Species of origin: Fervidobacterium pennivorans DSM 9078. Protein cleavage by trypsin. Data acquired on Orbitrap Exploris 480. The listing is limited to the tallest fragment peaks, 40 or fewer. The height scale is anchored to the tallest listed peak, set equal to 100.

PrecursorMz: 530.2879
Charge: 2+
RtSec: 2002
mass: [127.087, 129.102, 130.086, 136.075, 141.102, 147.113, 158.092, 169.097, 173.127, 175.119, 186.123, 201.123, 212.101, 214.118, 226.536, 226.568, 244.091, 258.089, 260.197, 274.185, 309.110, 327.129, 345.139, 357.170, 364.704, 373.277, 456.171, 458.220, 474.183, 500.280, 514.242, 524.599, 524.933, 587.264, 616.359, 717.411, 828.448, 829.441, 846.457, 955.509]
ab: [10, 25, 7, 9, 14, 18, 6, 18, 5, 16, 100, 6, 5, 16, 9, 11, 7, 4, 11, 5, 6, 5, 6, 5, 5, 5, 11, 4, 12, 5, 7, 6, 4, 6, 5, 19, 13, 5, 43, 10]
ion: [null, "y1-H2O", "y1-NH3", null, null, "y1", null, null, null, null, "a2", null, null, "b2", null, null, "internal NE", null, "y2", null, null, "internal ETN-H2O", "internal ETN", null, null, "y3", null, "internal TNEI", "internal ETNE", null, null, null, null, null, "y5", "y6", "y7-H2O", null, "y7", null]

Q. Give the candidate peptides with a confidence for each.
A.
* NVETNEIIK (99%)

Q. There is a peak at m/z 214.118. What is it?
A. Ion: b2. m/z: 214.118. Corresponds to the first 2 residues (NV), charge 1+.

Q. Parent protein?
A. Cell shape-determining protein MreB (mreB, H9U9P1), residues 36 to 44.

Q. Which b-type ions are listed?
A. b2.

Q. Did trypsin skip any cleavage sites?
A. None present.